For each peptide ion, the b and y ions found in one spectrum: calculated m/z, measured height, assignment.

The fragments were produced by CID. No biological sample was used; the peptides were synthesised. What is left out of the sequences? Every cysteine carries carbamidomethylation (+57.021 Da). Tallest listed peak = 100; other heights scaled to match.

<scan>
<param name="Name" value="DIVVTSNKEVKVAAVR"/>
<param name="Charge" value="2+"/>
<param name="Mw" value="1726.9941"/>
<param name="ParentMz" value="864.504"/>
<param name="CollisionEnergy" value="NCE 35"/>
<peak_mz>274.187 328.187 345.224 416.262 427.255 429.240 436.272 500.319 515.330 528.303 543.295 557.341 600.857 607.343 615.335 643.425 651.380 656.877 692.396 700.915 727.914 729.378 742.493 750.449 806.991 857.473 871.536 986.515 999.631 1085.584 1113.674 1200.706 1213.679 1301.754 1312.747 1383.784 1400.822 1454.821 1499.890 1553.890 1612.974</peak_mz>
<ab>1 19 3 14 5 2 1 4 16 5 1 4 9 2 2 28 22 3 7 41 2 1 33 44 100 1 27 12 24 9 25 29 3 52 6 6 17 2 2 13 1</ab>
<ann>"y2" "b3" "y3" "y4" "b4" "b8^2" "y8^2" "y9^2" "y5" "b5" "b10^2" "y10^2" "y11^2" "b11^2" "b6" "y6" "y12^2" "b12^2" "b13^2" "y13^2" "b14^2" "b7" "y7" "y14^2" "y15^2" "b8" "y8" "b9" "y9" "b10" "y10" "y11" "b11" "y12" "b12" "b13" "y13" "b14" "y14" "b15" "y15"</ann>
</scan>

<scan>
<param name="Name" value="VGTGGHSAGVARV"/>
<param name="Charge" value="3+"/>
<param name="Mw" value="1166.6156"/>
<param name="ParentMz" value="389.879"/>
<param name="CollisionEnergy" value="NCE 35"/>
<peak_mz>118.086 157.097 173.116 222.650 251.161 255.127 258.145 274.187 286.679 298.643 315.166 330.195 334.162 345.224 362.672 372.188 398.725 412.206 427.236 444.293 455.746 501.314 506.270 509.247 525.776 534.781 572.352 596.279 659.383 667.316 724.337 796.442</peak_mz>
<ab>1 9 1 1 3 2 3 1 2 1 1 7 2 23 1 6 1 2 3 3 19 25 57 2 87 100 4 1 2 1 1 1</ab>
<ann>"y1" "b2" "y3^2" "y4^2" "y5^2" "b6^2" "b3" "y2" "y6^2" "b7^2" "b4" "y7^2" "b8^2" "y3" "b9^2" "b5" "y8^2" "b10^2" "y9^2" "y4" "y10^2" "y5" "y11^2" "b6" "b12^2" "y12^2" "y6" "b7" "y7" "b8" "b9" "y8"</ann>
</scan>

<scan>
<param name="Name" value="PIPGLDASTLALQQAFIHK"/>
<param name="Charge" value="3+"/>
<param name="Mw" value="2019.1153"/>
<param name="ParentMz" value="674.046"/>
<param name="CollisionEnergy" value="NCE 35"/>
<peak_mz>199.132 211.144 284.172 308.184 308.197 365.218 372.214 397.256 436.243 478.302 492.785 528.303 544.324 584.846 593.329 615.361 635.369 664.366 678.885 714.404 743.420 751.398 771.917 828.459 852.446 856.970 871.478 937.512 962.039 965.530 984.562 1036.567 1055.600 1149.651 1168.684 1269.731 1277.710 1356.763 1427.801 1736.958</peak_mz>
<ab>1 100 9 1 1 4 4 11 2 8 4 9 33 6 12 26 9 18 3 19 9 5 31 21 20 51 8 12 7 5 7 5 7 2 1 2 1 1 2 1</ab>
<ann>"y3^2" "b2" "y2" "y5^2" "b3" "b4" "y6^2" "y3" "y7^2" "b5" "y8^2" "y9^2" "y4" "y10^2" "b6" "y5" "y11^2" "b7" "y12^2" "y13^2" "y6" "b8" "y14^2" "y15^2" "b9" "y16^2" "y7" "b18^2" "y18^2" "b10" "y8" "b11" "y9" "b12" "y10" "y11" "b13" "y12" "y13" "b17"</ann>
</scan>

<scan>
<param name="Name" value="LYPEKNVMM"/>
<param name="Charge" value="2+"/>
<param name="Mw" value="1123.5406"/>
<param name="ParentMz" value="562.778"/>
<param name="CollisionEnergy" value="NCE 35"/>
<peak_mz>277.155 281.099 311.656 316.176 373.198 374.207 376.177 380.167 422.732 424.704 488.252 494.210 503.250 506.236 622.305 631.345 745.388 751.348 844.456 848.400 975.497 1011.464</peak_mz>
<ab>13 1 1 1 1 1 1 1 1 100 6 1 1 2 1 1 1 1 3 47 5 1</ab>
<ann>"b2" "y2" "y5^2" "b5^2" "b6^2" "b3" "y6^2" "y3" "b7^2" "y7^2" "b8^2" "y4" "b4" "y8^2" "y5" "b5" "b6" "y6" "b7" "y7" "b8" "y8"</ann>
</scan>

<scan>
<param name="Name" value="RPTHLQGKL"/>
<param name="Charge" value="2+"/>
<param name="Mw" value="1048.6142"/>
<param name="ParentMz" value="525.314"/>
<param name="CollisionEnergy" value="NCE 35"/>
<peak_mz>223.142 246.638 254.161 260.197 303.180 317.218 355.209 367.209 395.720 398.737 445.277 447.264 459.767 492.268 558.361 605.352 695.420 733.410 790.432 796.468 893.520 918.527</peak_mz>
<ab>1 1 10 4 1 9 1 12 7 1 5 1 100 10 4 18 3 29 11 4 2 1</ab>
<ann>"y4^2" "b4^2" "b2" "y2" "b5^2" "y3" "b3" "b6^2" "b7^2" "y7^2" "y4" "y8^2" "b8^2" "b4" "y5" "b5" "y6" "b6" "b7" "y7" "y8" "b8"</ann>
</scan>

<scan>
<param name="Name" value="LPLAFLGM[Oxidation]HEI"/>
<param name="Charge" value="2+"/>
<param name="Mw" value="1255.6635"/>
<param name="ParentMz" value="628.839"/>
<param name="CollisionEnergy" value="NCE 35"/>
<peak_mz>211.144 261.145 324.228 358.176 395.265 398.203 431.710 467.229 498.770 523.771 542.334 545.239 563.292 572.297 602.260 655.418 712.439 715.344 859.475 862.413 933.450 996.534 1046.534 1125.576 1143.587</peak_mz>
<ab>10 1 9 1 14 7 2 1 12 7 26 5 100 86 48 22 3 30 5 37 25 8 18 1 3</ab>
<ann>"b2" "y2" "b3" "y6^2" "b4" "y3" "y7^2" "y8^2" "b9^2" "y9^2" "b5" "y4" "b10^2" "y10^2" "y5" "b6" "b7" "y6" "b8" "y7" "y8" "b9" "y9" "b10" "y10"</ann>
</scan>

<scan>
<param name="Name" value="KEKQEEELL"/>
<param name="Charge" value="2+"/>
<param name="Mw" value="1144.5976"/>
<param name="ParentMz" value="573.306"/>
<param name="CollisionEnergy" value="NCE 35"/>
<peak_mz>245.186 258.145 322.174 374.229 386.240 386.695 451.217 503.271 507.759 509.259 514.298 632.314 643.341 760.372 772.384 888.467 901.426 1014.510 1017.510</peak_mz>
<ab>10 4 1 1 8 8 9 1 100 3 7 1 8 2 11 6 19 5 9</ab>
<ann>"y2" "b2" "b5^2" "y3" "b3" "b6^2" "b7^2" "y4" "b8^2" "y8^2" "b4" "y5" "b5" "y6" "b6" "y7" "b7" "b8" "y8"</ann>
</scan>

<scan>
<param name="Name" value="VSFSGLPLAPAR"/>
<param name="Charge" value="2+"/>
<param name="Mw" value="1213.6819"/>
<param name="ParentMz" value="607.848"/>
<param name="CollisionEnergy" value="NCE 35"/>
<peak_mz>175.119 187.108 246.156 312.695 334.176 343.209 369.237 414.246 421.208 441.264 478.230 514.798 527.330 558.314 591.314 624.383 688.366 737.467 794.488 801.451 872.488 881.520 969.540 1028.589 1040.578 1115.621</peak_mz>
<ab>1 1 1 1 1 14 1 6 4 1 2 11 1 2 39 100 1 6 10 3 11 6 1 2 1 1</ab>
<ann>"y1" "b2" "y2" "y6^2" "b3" "y3" "y7^2" "y4" "b4" "y9^2" "b5" "y10^2" "y5" "y11^2" "b6" "y6" "b7" "y7" "y8" "b8" "b9" "y9" "b10" "y10" "b11" "y11"</ann>
</scan>

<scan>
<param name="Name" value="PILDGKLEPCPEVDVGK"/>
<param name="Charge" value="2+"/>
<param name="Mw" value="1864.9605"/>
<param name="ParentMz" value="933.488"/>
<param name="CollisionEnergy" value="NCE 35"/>
<peak_mz>303.203 324.228 418.230 439.255 482.279 496.277 517.298 562.294 565.263 621.805 624.372 646.341 675.342 685.853 714.364 737.456 743.393 771.877 782.390 828.419 831.924 866.498 903.424 963.551 1000.477 1123.582 1129.519 1220.634 1242.604 1349.677 1370.698 1427.720 1448.745 1542.747 1563.772 1655.831 1662.841</peak_mz>
<ab>9 3 9 19 1 1 6 1 1 1 21 1 1 1 11 22 20 6 10 21 6 68 4 1 100 15 25 1 42 7 3 22 11 5 24 2 6</ab>
<ann>"y3" "b3" "y4" "b4" "b9^2" "b5" "y5" "b10^2" "y10^2" "y11^2" "b6" "y6" "b12^2" "y12^2" "y13^2" "b7" "y7" "y14^2" "b14^2" "y15^2" "b15^2" "b8" "y8" "b9" "y9" "b10" "y10" "b11" "y11" "b12" "y12" "y13" "b13" "y14" "b14" "y15" "b15"</ann>
</scan>

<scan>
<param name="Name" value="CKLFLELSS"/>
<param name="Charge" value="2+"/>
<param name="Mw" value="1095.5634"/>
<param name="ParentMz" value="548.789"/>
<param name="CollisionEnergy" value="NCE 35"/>
<peak_mz>193.082 289.133 306.166 331.688 396.210 402.217 435.209 452.752 468.774 496.268 662.369 695.361 791.412 808.445 904.496 936.540 991.528</peak_mz>
<ab>11 2 7 1 2 4 10 32 1 100 16 3 22 4 43 1 2</ab>
<ann>"y2" "b2" "y3" "b5^2" "b6^2" "b3" "y4" "b7^2" "y8^2" "b8^2" "b5" "y6" "b6" "y7" "b7" "y8" "b8"</ann>
</scan>

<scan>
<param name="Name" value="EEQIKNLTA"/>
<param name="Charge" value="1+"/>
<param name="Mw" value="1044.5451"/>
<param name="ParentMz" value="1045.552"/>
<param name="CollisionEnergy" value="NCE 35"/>
<peak_mz>387.151 500.235 546.325 628.330 659.409 742.373 787.467 855.457 916.510 956.505</peak_mz>
<ab>18 23 22 9 12 24 9 100 3 61</ab>
<ann>"b3" "b4" "y5" "b5" "y6" "b6" "y7" "b7" "y8" "b8"</ann>
</scan>

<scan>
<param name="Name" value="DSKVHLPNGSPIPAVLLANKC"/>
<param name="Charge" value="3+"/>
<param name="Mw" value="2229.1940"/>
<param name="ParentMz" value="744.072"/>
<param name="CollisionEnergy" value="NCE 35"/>
<peak_mz>211.097 215.618 246.615 284.148 303.157 307.143 331.161 340.690 389.216 409.234 421.186 430.230 444.752 446.238 474.749 492.223 493.279 549.821 566.791 567.289 598.347 605.308 623.333 641.863 670.374 671.859 680.373 718.392 727.395 756.912 775.922 777.425 813.454 817.460 832.464 869.996 888.497 891.468 900.993 905.515 948.490 950.527 962.536 985.550 1026.584 1035.522 1098.634 1132.575 1195.687 1245.659 1282.719 1339.740 1342.711 1413.749 1453.783 1512.817 1550.836 1625.901 1663.920 1738.985 1810.022</peak_mz>
<ab>1 1 1 1 1 3 1 1 1 2 9 2 1 1 1 21 47 6 10 11 10 44 34 4 6 4 24 60 4 18 38 13 23 16 12 37 8 4 4 26 4 4 17 100 37 19 2 1 12 33 1 1 1 1 1 1 1 1 1 1 1</ab>
<ann>"y3^2" "b4^2" "y4^2" "b5^2" "y5^2" "y2" "b3" "b6^2" "b7^2" "y7^2" "y3" "b4" "y8^2" "b8^2" "b9^2" "y4" "y9^2" "y10^2" "b11^2" "b5" "y11^2" "y5" "b12^2" "y12^2" "y13^2" "b13^2" "b6" "y6" "y14^2" "b15^2" "y15^2" "b7" "b16^2" "y7" "y16^2" "b17^2" "y8" "b8" "y17^2" "b18^2" "b9" "y18^2" "b19^2" "y9" "b20^2" "b10" "y10" "b11" "y11" "b12" "y12" "y13" "b13" "b14" "y14" "b15" "y15" "b16" "y16" "b17" "b18"</ann>
</scan>

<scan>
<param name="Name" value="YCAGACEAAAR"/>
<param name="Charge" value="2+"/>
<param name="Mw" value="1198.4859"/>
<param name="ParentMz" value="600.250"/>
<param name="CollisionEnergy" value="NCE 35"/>
<peak_mz>175.119 246.156 259.140 317.193 324.101 339.155 374.674 388.230 395.138 403.185 438.703 452.160 517.273 518.719 523.197 677.304 683.228 748.341 805.362 812.270 876.399 883.307 954.344 1025.381 1036.430</peak_mz>
<ab>1 3 1 6 29 1 1 5 12 1 1 3 6 16 8 22 2 9 48 3 100 3 4 3 1</ab>
<ann>"y1" "y2" "y5^2" "y3" "b2" "y6^2" "y7^2" "y4" "b3" "y8^2" "y9^2" "b4" "y5" "y10^2" "b5" "y6" "b6" "y7" "y8" "b7" "y9" "b8" "b9" "b10" "y10"</ann>
</scan>

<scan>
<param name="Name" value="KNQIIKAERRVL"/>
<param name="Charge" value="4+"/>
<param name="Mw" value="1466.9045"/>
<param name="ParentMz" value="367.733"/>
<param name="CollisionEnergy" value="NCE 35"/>
<peak_mz>132.102 186.106 194.139 224.810 231.170 242.494 243.145 248.489 266.173 272.190 291.187 309.187 328.882 336.711 363.237 371.204 372.230 387.271 398.756 436.277 447.277 463.277 484.288 492.819 541.327 543.373 549.361 597.372 619.378 725.467 743.452</peak_mz>
<ab>1 1 1 1 1 1 3 1 1 8 1 1 5 2 1 1 10 1 1 54 100 1 5 18 1 1 17 1 1 1 1</ab>
<ann>"y1" "b3^2" "y3^2" "y5^3" "y2" "b6^3" "b2" "y6^3" "b7^3" "y4^2" "y7^3" "b8^3" "y8^3" "y5^2" "b6^2" "b3" "y6^2" "y3" "b7^2" "y7^2" "y11^3" "b8^2" "b4" "y8^2" "b9^2" "y4" "y9^2" "b5" "b10^2" "b6" "y6"</ann>
</scan>